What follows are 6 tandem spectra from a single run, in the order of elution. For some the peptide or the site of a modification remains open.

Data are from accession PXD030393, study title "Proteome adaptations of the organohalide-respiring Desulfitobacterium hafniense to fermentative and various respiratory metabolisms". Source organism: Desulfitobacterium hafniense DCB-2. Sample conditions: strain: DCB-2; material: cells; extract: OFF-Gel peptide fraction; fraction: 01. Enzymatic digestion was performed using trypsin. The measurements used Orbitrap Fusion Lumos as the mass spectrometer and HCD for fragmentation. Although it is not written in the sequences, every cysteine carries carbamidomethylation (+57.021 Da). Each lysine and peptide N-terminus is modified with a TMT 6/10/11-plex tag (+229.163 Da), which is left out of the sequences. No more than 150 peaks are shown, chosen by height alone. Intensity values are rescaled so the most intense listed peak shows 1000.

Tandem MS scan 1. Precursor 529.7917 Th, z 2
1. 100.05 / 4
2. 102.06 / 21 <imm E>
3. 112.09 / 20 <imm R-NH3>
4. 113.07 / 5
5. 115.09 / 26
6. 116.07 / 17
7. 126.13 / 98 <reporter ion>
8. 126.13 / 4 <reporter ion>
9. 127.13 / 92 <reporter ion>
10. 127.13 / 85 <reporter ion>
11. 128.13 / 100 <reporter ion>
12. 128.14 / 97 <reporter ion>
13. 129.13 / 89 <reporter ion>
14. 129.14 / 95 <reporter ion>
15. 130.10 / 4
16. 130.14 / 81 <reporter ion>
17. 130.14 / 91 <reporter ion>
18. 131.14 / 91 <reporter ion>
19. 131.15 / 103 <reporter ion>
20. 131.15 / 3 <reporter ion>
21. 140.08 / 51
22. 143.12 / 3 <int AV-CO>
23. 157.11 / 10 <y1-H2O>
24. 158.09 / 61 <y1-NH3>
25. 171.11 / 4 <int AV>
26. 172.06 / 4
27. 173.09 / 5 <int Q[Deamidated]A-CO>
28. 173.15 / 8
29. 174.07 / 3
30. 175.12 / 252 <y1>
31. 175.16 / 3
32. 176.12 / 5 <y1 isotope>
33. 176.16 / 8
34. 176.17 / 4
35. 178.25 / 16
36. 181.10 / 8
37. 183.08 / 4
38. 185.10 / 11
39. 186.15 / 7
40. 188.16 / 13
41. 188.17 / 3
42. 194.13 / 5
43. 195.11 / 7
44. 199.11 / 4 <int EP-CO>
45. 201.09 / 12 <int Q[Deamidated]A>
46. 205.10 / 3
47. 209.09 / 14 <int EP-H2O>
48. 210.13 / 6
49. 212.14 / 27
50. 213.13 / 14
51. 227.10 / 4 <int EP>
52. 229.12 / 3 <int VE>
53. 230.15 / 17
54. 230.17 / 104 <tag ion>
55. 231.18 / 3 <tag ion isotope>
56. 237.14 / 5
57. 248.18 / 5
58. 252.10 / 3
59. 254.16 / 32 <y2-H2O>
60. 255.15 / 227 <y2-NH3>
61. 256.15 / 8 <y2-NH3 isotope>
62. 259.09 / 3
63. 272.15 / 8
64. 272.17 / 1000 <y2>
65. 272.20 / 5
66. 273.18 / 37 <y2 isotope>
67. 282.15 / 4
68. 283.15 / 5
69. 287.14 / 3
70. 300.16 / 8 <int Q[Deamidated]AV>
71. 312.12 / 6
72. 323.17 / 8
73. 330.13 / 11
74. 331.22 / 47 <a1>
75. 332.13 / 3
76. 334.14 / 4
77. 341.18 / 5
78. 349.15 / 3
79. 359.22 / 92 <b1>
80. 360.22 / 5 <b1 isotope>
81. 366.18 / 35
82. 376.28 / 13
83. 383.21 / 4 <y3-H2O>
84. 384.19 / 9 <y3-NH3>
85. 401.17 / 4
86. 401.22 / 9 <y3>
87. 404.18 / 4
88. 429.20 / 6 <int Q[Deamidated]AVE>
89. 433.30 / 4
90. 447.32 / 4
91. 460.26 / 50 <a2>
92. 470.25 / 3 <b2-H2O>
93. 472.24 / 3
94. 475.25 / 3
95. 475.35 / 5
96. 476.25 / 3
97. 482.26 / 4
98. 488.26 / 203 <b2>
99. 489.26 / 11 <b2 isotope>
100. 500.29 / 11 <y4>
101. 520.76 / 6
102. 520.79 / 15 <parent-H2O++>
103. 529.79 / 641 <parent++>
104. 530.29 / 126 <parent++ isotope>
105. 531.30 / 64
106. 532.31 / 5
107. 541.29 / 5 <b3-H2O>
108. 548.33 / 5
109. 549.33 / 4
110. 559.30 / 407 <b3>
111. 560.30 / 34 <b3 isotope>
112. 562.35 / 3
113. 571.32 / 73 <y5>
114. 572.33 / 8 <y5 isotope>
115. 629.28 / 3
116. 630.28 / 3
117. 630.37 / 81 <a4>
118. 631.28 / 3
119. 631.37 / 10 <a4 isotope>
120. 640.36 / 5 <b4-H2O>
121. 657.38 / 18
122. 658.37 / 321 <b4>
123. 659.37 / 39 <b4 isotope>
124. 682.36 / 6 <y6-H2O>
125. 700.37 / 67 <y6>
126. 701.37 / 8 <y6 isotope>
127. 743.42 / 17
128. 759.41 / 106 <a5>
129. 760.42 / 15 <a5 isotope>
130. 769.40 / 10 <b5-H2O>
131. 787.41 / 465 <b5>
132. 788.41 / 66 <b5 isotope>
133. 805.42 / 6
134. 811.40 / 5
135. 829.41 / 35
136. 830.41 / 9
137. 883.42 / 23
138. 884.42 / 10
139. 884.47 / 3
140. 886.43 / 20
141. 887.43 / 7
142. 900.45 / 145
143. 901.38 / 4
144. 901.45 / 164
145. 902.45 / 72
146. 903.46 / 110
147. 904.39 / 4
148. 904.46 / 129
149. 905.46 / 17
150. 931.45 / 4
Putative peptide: EQ[Deamidated]AVEPR (high, 99%)

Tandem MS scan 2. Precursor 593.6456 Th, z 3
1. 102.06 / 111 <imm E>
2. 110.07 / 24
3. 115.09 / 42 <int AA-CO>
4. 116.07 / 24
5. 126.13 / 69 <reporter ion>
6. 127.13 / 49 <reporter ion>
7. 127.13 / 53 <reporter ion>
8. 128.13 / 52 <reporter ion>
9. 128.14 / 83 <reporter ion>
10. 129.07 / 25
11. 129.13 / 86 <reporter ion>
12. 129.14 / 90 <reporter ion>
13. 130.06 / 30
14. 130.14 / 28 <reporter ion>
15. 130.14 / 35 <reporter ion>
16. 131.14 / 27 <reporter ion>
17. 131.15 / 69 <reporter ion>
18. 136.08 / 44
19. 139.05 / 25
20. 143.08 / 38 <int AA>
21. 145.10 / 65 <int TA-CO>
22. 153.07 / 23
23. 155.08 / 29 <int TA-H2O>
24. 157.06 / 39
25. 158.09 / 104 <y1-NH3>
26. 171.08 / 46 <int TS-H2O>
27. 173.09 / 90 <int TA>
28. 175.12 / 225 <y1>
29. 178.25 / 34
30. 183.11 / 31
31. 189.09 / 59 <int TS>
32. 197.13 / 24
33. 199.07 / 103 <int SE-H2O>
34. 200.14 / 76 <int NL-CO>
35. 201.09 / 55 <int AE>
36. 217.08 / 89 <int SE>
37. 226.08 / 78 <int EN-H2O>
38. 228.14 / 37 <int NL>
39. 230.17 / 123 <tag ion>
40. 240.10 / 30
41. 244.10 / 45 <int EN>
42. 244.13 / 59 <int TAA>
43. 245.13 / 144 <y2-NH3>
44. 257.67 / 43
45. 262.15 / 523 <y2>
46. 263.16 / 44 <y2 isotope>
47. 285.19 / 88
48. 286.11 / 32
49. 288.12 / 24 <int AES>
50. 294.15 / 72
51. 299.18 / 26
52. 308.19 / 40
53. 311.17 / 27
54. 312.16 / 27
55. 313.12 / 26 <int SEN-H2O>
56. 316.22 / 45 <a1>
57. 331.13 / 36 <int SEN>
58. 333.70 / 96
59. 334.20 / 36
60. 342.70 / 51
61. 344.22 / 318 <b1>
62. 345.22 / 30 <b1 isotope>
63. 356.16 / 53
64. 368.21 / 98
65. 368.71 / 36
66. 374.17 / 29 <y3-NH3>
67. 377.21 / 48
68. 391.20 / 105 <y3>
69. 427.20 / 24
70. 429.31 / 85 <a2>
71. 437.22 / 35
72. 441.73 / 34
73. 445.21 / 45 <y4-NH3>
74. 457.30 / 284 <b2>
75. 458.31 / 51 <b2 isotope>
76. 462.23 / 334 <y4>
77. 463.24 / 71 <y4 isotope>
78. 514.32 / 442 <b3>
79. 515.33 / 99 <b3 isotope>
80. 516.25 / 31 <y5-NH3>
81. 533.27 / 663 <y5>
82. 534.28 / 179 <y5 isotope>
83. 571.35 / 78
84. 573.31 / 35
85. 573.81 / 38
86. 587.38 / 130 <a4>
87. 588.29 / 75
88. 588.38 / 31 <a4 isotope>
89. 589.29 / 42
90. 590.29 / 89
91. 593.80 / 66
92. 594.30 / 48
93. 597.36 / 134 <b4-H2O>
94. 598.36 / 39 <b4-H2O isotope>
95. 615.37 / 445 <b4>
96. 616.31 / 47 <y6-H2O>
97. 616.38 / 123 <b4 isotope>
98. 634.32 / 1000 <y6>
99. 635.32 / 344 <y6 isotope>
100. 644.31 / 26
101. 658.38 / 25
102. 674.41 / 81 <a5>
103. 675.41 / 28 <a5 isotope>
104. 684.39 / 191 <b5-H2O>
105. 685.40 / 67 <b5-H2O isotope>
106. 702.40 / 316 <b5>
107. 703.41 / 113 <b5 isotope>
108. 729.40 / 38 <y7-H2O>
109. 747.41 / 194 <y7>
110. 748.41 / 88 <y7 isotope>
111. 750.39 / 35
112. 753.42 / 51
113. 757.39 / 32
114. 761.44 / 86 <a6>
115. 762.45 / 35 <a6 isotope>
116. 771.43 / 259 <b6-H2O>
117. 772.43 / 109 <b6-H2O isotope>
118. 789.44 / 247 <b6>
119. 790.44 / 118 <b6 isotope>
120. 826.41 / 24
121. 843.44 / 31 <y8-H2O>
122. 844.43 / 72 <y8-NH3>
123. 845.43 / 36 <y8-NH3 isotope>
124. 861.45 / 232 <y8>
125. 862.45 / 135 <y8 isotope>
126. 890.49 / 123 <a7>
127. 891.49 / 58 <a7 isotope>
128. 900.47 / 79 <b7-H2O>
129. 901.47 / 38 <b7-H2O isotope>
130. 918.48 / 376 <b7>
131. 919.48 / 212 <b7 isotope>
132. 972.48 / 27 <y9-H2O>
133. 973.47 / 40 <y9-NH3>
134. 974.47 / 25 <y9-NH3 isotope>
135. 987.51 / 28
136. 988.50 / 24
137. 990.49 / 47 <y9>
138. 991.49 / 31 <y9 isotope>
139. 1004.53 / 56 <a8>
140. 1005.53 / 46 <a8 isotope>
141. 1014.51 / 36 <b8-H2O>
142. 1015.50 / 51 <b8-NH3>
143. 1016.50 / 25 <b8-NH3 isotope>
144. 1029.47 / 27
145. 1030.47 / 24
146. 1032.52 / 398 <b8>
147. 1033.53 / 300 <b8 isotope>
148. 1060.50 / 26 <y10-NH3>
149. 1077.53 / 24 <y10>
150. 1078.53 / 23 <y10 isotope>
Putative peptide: NLGTSSENLTAAESR (high, 99%)

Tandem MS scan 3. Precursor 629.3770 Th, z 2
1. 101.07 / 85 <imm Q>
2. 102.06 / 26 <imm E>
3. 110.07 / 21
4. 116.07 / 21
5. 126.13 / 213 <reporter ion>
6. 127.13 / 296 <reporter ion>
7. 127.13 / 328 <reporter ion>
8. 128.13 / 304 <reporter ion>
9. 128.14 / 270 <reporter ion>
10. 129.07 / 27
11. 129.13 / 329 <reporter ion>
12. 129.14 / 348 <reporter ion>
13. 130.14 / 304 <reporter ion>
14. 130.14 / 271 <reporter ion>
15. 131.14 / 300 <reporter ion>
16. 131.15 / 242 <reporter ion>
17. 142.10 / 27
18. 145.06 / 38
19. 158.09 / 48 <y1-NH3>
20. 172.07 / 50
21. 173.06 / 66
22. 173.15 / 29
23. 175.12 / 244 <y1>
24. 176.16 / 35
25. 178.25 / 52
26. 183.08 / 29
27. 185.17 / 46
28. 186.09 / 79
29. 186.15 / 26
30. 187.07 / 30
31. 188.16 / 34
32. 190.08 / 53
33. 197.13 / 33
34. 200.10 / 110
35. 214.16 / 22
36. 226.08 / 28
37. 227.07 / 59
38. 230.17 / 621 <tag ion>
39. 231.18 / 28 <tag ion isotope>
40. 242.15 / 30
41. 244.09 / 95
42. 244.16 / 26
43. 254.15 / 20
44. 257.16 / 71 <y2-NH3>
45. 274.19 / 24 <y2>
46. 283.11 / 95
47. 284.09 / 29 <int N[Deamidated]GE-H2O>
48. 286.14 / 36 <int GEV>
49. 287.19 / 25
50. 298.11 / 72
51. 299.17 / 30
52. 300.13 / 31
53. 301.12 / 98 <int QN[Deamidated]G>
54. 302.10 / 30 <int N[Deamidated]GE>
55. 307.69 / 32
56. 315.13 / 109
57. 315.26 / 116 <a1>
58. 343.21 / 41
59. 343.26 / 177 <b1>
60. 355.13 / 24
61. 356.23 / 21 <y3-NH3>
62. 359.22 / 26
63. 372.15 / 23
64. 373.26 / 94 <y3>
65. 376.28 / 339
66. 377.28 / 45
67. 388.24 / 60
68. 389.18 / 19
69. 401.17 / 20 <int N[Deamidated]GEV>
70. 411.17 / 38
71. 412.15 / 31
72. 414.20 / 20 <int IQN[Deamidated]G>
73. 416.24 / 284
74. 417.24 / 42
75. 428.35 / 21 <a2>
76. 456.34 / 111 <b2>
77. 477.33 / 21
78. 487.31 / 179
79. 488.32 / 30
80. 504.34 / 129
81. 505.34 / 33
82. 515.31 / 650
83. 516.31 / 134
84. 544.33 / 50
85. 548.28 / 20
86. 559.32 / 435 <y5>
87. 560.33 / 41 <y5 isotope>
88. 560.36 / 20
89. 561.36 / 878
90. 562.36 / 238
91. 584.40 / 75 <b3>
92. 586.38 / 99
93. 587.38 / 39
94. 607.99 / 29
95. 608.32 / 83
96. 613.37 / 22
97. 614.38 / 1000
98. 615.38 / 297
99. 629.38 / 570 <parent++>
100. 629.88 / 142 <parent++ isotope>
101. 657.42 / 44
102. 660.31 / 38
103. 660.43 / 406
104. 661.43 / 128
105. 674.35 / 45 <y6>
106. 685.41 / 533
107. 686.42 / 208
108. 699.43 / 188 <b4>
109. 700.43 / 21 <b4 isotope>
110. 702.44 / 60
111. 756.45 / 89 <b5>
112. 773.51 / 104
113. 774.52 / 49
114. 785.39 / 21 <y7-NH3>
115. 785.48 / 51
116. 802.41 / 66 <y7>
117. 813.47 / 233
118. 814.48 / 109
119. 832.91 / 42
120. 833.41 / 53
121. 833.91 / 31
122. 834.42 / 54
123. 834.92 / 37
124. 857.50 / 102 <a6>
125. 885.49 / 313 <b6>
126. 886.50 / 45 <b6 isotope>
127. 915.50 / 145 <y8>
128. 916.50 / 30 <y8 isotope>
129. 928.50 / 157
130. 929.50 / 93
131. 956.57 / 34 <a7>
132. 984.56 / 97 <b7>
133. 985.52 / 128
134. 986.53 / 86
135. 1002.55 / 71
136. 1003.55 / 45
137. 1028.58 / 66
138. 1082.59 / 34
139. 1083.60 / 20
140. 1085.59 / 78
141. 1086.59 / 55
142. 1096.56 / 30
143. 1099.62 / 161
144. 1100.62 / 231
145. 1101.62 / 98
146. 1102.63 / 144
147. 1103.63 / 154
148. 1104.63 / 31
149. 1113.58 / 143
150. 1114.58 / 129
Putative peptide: LIQN[Deamidated]GEVVR (high, 99%)

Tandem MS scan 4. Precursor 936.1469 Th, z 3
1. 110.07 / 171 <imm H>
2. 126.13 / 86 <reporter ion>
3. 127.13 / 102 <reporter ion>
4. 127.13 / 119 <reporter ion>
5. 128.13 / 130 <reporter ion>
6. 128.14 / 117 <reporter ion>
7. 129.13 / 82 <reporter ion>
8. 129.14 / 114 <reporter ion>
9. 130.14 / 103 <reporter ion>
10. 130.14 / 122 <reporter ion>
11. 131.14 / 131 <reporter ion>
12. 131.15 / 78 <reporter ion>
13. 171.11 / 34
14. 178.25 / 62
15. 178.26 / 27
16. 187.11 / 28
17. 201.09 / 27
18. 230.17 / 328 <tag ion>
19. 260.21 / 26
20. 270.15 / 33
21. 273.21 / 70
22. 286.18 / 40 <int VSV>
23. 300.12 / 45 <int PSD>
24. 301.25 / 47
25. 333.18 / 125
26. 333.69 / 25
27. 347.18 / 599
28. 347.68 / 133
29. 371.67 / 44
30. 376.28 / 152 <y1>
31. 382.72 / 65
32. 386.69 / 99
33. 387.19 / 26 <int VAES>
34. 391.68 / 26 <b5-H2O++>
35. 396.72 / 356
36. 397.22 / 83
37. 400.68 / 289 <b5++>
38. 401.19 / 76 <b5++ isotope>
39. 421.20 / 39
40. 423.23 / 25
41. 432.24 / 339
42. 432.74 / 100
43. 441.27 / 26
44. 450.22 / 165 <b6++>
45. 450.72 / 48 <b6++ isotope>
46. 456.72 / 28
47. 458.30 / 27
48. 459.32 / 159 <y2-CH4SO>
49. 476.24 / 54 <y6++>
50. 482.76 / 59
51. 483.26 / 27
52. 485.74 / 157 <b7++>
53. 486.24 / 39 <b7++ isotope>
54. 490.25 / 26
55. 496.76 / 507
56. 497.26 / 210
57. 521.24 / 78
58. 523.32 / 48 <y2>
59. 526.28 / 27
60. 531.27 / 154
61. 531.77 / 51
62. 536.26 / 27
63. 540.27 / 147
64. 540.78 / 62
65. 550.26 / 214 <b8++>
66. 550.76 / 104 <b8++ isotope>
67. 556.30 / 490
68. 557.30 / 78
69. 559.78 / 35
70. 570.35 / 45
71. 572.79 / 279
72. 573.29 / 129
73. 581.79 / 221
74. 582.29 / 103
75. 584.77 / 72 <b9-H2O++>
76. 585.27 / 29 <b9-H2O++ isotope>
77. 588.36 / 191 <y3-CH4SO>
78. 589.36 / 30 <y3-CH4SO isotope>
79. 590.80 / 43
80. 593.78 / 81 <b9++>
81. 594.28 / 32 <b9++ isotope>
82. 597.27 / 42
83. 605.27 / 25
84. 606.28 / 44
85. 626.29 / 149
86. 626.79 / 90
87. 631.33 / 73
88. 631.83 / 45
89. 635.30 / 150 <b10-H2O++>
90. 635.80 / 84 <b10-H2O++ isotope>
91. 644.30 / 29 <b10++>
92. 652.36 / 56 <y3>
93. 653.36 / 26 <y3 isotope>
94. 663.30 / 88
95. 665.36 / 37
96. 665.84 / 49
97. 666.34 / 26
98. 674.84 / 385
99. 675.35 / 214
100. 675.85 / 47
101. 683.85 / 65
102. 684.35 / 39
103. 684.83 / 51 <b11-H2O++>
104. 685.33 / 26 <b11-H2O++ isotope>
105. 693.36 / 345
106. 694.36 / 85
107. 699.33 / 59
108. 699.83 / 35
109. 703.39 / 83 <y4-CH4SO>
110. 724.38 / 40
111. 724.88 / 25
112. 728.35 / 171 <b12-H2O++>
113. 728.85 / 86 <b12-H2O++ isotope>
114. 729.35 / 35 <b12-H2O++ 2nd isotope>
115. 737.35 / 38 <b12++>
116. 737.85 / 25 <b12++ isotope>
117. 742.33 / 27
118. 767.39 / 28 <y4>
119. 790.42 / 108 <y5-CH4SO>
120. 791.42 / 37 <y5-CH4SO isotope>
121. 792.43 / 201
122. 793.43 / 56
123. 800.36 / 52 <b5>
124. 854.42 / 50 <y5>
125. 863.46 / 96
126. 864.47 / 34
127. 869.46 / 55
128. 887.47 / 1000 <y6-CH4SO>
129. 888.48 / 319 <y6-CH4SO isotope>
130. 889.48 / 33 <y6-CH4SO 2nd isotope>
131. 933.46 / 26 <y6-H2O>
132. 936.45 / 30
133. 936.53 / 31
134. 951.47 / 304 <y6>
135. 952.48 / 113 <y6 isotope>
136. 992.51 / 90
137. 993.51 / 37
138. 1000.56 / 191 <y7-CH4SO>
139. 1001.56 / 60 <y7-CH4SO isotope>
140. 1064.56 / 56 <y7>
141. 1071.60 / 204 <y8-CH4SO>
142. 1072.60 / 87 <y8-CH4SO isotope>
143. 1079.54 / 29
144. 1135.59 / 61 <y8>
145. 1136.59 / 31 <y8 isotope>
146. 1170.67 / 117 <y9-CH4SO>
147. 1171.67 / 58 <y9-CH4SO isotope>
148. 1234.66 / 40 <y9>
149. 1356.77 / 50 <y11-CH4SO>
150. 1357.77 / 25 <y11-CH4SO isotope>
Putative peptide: CAADH[Oxidation]VAESTVSVVALPSDEM[Oxidation]K (very low, 25%); else something unlisted (medium, 75%)

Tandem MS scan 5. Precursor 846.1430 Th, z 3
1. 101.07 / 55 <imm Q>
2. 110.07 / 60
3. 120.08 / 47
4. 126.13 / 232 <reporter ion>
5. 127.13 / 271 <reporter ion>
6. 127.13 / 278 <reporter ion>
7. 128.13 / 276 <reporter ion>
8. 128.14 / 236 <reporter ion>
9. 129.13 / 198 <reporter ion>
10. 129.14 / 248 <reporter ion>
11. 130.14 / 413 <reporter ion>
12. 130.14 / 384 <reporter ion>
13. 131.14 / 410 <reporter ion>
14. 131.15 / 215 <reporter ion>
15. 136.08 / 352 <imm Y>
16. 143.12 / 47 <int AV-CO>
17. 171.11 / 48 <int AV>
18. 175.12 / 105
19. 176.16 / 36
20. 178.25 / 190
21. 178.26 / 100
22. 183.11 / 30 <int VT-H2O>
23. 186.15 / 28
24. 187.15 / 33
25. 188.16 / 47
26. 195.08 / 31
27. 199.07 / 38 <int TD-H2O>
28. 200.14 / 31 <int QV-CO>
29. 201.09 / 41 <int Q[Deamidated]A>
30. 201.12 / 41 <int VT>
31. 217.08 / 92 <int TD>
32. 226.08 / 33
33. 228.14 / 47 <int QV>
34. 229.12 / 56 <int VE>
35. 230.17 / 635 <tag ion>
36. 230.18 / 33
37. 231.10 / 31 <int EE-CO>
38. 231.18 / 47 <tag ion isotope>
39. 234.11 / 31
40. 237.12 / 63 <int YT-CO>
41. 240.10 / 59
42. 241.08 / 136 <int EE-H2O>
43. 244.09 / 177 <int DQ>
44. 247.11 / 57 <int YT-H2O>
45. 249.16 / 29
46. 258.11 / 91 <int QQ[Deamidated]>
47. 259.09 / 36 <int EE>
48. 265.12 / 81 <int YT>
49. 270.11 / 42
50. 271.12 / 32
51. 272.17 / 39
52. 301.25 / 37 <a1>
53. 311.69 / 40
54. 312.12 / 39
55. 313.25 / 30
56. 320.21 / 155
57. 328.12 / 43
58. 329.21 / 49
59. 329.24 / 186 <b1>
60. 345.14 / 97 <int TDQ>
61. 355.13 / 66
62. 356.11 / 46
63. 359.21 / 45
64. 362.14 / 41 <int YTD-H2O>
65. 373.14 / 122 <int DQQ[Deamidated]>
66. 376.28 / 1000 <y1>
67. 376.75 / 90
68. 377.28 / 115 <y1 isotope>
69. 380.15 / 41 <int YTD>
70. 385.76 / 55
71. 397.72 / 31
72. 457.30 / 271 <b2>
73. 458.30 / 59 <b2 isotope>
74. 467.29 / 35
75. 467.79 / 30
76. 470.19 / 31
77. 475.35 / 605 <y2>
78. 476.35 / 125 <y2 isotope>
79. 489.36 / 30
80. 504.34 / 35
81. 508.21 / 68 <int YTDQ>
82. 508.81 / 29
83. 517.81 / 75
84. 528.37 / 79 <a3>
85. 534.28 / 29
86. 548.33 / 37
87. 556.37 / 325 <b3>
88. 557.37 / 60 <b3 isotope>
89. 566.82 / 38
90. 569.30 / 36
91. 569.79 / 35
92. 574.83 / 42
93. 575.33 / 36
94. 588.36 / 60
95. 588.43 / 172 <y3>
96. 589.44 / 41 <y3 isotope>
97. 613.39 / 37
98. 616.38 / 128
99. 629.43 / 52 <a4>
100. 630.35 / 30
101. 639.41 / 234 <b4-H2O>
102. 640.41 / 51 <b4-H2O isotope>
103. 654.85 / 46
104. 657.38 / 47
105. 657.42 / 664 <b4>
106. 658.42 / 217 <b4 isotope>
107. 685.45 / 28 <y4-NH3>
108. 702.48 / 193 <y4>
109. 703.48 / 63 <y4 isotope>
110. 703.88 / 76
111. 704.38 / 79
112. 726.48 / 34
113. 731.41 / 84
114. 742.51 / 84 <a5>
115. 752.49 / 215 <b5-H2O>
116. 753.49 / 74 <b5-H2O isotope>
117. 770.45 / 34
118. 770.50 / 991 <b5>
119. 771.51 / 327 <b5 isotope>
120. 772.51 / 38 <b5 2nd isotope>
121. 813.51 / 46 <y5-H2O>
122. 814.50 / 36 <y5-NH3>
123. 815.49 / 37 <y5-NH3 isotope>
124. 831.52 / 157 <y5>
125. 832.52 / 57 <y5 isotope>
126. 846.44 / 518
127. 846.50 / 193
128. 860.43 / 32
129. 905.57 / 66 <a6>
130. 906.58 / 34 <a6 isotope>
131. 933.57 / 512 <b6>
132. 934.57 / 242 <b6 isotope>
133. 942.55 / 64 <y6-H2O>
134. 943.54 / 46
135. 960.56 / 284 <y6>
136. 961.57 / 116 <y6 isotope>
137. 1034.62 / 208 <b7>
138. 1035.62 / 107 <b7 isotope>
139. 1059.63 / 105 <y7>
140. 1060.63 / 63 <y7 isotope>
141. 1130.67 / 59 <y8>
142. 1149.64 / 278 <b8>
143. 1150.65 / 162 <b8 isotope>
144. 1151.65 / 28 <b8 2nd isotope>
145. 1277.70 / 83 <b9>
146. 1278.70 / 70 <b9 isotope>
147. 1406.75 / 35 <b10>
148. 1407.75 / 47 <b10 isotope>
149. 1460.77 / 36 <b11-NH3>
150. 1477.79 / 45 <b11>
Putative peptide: VQVTIYTDQQ[Deamidated]AVEENLVK (fairly high, 95%)

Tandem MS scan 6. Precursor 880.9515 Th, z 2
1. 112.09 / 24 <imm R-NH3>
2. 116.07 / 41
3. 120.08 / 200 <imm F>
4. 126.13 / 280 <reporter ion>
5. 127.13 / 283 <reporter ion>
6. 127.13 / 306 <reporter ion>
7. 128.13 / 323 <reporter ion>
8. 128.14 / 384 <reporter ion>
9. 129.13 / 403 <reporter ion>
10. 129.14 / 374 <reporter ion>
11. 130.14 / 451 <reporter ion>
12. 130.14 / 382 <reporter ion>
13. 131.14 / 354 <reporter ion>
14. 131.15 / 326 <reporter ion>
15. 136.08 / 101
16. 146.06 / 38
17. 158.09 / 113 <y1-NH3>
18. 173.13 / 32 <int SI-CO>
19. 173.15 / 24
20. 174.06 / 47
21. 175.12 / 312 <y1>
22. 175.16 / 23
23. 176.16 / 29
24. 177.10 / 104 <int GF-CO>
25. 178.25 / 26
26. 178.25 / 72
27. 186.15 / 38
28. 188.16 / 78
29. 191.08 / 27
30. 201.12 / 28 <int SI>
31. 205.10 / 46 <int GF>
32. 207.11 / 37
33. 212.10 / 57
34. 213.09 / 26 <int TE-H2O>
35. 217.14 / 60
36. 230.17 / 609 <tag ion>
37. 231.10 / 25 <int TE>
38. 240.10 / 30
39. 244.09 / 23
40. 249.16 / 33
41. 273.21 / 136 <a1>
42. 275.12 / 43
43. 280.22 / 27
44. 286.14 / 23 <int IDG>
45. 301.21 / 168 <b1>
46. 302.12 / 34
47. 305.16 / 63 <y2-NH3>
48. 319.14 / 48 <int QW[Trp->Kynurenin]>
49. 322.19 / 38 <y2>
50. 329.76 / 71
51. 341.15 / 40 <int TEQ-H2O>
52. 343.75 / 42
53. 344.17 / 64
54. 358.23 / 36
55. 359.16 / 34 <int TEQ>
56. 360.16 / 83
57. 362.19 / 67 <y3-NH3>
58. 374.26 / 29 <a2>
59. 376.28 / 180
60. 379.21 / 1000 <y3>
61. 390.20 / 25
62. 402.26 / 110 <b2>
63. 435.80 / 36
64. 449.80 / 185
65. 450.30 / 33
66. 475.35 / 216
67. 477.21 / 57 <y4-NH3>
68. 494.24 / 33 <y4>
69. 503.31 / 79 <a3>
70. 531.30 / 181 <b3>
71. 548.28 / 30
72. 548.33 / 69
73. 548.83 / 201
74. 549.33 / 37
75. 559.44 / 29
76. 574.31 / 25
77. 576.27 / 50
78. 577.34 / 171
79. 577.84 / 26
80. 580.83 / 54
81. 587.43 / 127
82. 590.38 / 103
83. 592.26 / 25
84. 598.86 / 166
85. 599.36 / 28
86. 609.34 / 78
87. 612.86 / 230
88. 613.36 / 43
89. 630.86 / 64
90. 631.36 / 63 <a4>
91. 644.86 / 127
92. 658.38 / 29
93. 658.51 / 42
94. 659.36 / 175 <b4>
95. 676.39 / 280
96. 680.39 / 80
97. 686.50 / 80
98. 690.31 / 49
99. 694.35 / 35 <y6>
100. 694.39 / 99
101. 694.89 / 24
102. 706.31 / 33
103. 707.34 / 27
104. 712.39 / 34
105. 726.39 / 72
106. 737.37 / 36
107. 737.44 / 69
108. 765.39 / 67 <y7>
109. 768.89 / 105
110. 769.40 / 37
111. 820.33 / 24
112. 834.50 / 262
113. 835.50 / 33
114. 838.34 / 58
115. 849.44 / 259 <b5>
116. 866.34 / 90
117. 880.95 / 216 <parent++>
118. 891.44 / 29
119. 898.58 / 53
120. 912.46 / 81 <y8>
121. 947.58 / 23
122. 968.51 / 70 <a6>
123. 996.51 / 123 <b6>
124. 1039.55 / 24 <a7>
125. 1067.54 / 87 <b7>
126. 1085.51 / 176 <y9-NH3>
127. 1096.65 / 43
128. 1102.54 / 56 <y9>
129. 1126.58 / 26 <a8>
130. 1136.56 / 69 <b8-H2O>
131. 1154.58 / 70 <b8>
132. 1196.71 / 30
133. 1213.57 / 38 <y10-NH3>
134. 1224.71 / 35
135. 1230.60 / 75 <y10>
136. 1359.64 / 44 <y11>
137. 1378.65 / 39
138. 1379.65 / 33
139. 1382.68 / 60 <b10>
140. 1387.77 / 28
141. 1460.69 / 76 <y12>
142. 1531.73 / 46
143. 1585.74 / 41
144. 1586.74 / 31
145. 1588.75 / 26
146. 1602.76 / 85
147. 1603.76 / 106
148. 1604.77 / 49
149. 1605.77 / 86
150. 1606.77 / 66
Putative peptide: ATEQW[Trp->Kynurenin]FASIDGFR (fairly high, 90%)